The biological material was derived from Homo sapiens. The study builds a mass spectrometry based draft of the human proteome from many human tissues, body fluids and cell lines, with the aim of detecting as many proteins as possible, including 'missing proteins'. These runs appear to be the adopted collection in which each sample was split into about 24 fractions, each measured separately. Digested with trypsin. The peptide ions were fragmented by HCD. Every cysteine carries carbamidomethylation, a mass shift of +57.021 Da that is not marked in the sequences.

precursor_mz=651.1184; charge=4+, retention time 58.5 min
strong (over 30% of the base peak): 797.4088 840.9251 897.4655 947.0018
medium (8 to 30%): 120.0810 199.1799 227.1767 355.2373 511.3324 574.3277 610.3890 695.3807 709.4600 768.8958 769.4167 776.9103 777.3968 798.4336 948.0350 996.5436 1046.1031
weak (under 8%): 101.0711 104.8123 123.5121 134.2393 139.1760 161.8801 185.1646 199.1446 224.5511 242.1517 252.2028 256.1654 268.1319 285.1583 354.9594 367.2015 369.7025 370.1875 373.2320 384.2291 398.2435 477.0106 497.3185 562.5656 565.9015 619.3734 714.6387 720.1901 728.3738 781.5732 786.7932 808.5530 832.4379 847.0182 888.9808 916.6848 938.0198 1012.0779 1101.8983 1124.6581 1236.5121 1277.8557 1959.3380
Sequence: ILQGVVVVLSGFQNPFRSELRDK
Posterior probability: 90%
Formula: C118H193N33O33
Calculated mass: 2600.4439 Da
Mass error: +0.2 ppm
Share of listed intensity explained: 61%
Bond coverage: 9 of 22
Source protein: DNA repair protein XRCC1 (XRCC1, P18887)
Protein positions: 319-341
Neutral mass: 2600.444 Da
Fragment assignments:
| m/z | ion |
|---|---|
| 840.9251 | y(14)++ |
| 897.4655 | y(15)++ |
| 797.4088 | y(13)++ |
| 947.0018 | y(16)++ |
| 709.4600 | b(7)+ |
| 199.1799 | a(2)+ |
| 610.3890 | b(6)+ |
| 996.5436 | y(17)++ |
| 768.8958 | y(12)++ |
| 227.1767 | b(2)+ |
| 355.2373 | b(3)+ |
| 511.3324 | b(5)+ |
| 120.0810 | imm. F |
| 101.0711 | imm. Q |
| 199.1446 | internal-VV |
| 242.1517 | internal-LQ |
| 256.1654 | internal-GVV |